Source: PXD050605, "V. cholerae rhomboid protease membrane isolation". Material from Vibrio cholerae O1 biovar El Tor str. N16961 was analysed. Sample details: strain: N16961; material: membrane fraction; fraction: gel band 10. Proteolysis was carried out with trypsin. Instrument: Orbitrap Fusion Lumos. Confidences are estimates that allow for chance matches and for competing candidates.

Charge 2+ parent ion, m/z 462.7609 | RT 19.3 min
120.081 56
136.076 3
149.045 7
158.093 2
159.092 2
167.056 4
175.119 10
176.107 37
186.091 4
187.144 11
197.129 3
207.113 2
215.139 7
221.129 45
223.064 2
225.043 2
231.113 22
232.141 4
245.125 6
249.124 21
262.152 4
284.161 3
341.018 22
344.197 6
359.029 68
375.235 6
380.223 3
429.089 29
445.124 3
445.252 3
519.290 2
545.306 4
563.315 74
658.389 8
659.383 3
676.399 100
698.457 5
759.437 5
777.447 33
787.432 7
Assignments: 676.40 [y6], 563.32 [y5], 120.08 [F immonium], 221.13 [a2], 777.45 [y7], 231.11 [b2-H2O], 249.12 [b2], 187.14 [int(TL-CO)], 175.12 [y1], 658.39 [y6-H2O], 215.14 [int(TL)], 344.20 [b3-H2O], 245.13 [y2-NH3], 375.24 [y3], 759.44 [y7-H2O], 262.15 [y2], 545.31 [y5-H2O], 197.13 [int(TL-H2O)], 380.22 [y7-H2O++], 158.09 [y1-NH3]
Assignment: FTLTSISR (high)
Mods: none
Chemical formula: C41H69N11O13
Theoretical neutral mass: 923.5076 Da
Precursor mass error: -0.4 ppm
Protein: EAL domain-containing protein (VC_A1083, Q9KKM0)
Location: 190-197
Precursor neutral mass: 923.507 Da
Stretches of unproven order: T4-S5